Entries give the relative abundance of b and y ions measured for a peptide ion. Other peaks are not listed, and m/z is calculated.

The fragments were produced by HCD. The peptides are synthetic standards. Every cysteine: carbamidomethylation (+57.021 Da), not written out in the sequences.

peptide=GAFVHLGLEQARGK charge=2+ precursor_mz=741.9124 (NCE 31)
858.479/999 "y8"
554.815/595 "y10^2+"
971.563/532 "y9"
1108.622/418 "y10"
512.262/397 "b5"
625.346/346 "b6"
276.134/282 "b3"
604.349/218 "y11^2+"
677.883/215 "y12^2+"
688.374/140 "y6"
147.113/112 "y1"
640.349/105 "b12^2+"
559.331/102 "y5"
801.458/47 "y7"
1207.691/42 "y11"
375.203/35 "b4"
204.134/34 "y2"
924.494/29 "b9"
486.285/28 "y9^2+"
360.235/22 "y3"

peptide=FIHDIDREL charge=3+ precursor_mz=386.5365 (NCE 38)
760.384/999 "y6"
532.273/591 "y4"
645.357/559 "y5"
417.246/473 "y3"
449.225/409 "y7^2+"
449.233/409 "b7^2+"
398.219/96 "b3"
132.102/82 "y1"
897.442/70 "y7"
897.458/70 "b7"
513.246/59 "b4"
257.126/45 "b4^2+"
199.613/27 "b3^2+"
261.145/16 "y2"

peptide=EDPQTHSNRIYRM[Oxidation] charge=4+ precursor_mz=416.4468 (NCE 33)
597.296/999 "y9^2+"
473.570/772 "y11^3+"
661.325/605 "y10^2+"
478.243/603 "y7^2+"
546.772/375 "y8^2+"
166.053/278 "y1"
598.302/214 "y4"
441.219/176 "y10^3+"
398.533/138 "y9^3+"
364.850/108 "y8^3+"
434.727/74 "y6^2+"
322.154/57 "y2"
485.218/56 "y3"
245.077/53 "b2"
589.781/44 "b10^2+"

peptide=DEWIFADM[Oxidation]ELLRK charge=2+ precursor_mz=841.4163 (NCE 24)
431.156/999 "b3"
1138.593/680 "y9"
719.382/452 "y11^2+"
544.240/394 "b4"
991.524/342 "y8"
626.342/251 "y10^2+"
805.460/251 "y6"
783.903/196 "y12^2+"
920.487/184 "y7"
569.800/165 "y9^2+"
1251.677/145 "y10"
303.214/128 "y2"
245.077/116 "b2"
691.309/103 "b5"
416.298/80 "y3"
529.382/65 "y4"
877.373/63 "b7"
762.346/60 "b6"
147.113/58 "y1"
658.425/39 "y5"
1535.720/36 "b12"
768.364/28 "b12^2+"
1437.756/20 "y11"
1266.535/19 "b10"
1153.451/17 "b9"
496.266/12 "y8^2+"
1379.619/9 "b11"
1024.408/6 "b8"
460.747/4 "y7^2+"

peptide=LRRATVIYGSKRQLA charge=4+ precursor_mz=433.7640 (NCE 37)
405.769/999 "b7^2+"
349.227/767 "b6^2+"
487.299/441 "y4"
487.301/441 "b8^2+"
467.953/400 "b12^3+"
759.447/294 "y7"
510.639/248 "b13^3+"
299.693/238 "b5^2+"
515.811/221 "b9^2+"
615.394/174 "y5"
702.426/124 "y6"
922.510/122 "y8"
518.301/114 "y9^2+"
697.447/106 "b6"
623.375/104 "b11^2+"
203.139/103 "y2"
598.378/94 "b5"
559.327/93 "b10^2+"
567.835/92 "y10^2+"
461.759/77 "y8^2+"
213.650/68 "b3^2+"
351.716/65 "y6^2+"
380.227/47 "y7^2+"

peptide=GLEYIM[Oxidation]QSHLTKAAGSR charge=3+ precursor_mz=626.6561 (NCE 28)
789.906/999 "y14^2+"
854.428/808 "y15^2+"
651.833/713 "y12^2+"
708.375/686 "y13^2+"
171.113/455 "b2"
300.155/304 "b3"
514.286/128 "y10^2+"
578.315/127 "y11^2+"
709.361/112 "b12^2+"
461.247/107 "y5"
463.219/106 "b4"
690.389/80 "y7"
470.770/67 "y9^2+"
803.473/51 "y8"
589.342/48 "y6"
402.240/48 "y8^2+"
390.210/42 "y4"
1027.564/41 "y10"
940.532/41 "y9"
345.698/40 "y7^2+"
319.172/36 "y3"
576.303/21 "b5"
295.174/17 "y6^2+"

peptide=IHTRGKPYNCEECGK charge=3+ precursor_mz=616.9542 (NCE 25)
799.856/999 "y13^2+"
743.349/826 "b12^2+"
578.724/816 "y9^2+"
251.150/725 "b2"
693.415/567 "b6"
364.165/500 "y3"
851.875/431 "b14^2+"
493.208/387 "y4"
534.291/387 "b9^2+"
782.281/375 "y6"
823.364/295 "b13^2+"
614.306/290 "b10^2+"
204.134/285 "y2"
147.113/273 "y1"

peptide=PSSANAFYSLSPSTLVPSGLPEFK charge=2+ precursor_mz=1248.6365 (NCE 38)
520.277/999 "y4"
874.467/636 "y8"
294.181/425 "y2"
528.241/211 "b6"
457.204/149 "b5"
185.092/141 "b2"
272.124/99 "b3"
343.161/79 "b4"
690.382/69 "y6"
675.310/67 "b7"
423.224/64 "y3"
1371.752/64 "y13"
147.113/62 "y1"
633.361/58 "y5"
973.535/55 "y9"
777.414/29 "y7"

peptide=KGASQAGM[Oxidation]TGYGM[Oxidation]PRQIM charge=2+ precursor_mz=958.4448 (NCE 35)
644.355/999 "y5"
1068.478/436 "b11"
1068.496/436 "y9"
543.289/426 "b6"
257.161/398 "b3"
848.412/338 "y7"
1169.544/285 "y10"
344.193/234 "b4"
1011.475/233 "y8"
472.251/158 "b5"
186.124/138 "b2"

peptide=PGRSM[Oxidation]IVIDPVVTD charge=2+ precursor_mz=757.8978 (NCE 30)
757.403/999 "b7"
985.514/974 "b9"
758.393/854 "y7"
493.260/761 "b9^2+"
591.321/577 "b11^2+"
541.787/573 "b10^2+"
235.092/563 "y2"
1181.635/450 "b11"
870.487/290 "b8"
530.282/255 "y5"
1280.703/219 "b12"
334.161/159 "y3"
640.855/149 "b12^2+"
379.205/132 "b7^2+"
658.334/97 "b6"
435.747/76 "b8^2+"
691.379/50 "b13^2+"
134.045/47 "y1"

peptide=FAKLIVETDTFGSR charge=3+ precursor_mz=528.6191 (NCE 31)
466.241/999 "y4"
567.289/948 "y5"
319.172/938 "y3"
682.315/652 "y6"
783.363/648 "y7"
573.376/542 "b5"
672.444/359 "b6"
460.292/304 "b4"
912.406/215 "y8"
801.487/189 "b7"
175.119/182 "y1"
219.113/129 "b2"
347.208/109 "b3"
262.151/91 "y2"
1017.562/84 "b9"
233.624/82 "y4^2+"
284.148/69 "y5^2+"
401.247/55 "b7^2+"
661.853/47 "b12^2+"
718.891/46 "y13^2+"
559.808/45 "b10^2+"
902.535/44 "b8"
1124.558/30 "y10"
1011.474/30 "y9"
509.284/21 "b9^2+"
705.369/21 "b13^2+"
392.185/21 "y7^2+"

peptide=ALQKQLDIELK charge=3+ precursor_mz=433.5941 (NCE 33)
260.197/999 "y2"
147.113/803 "y1"
617.350/727 "y5"
502.324/585 "y4"
730.435/459 "y6"
185.128/378 "b2"
858.493/344 "y7"
389.239/343 "y3"
569.341/272 "b5"
986.588/148 "y8"
493.798/130 "y8^2+"
313.187/95 "b3"
797.452/64 "b7"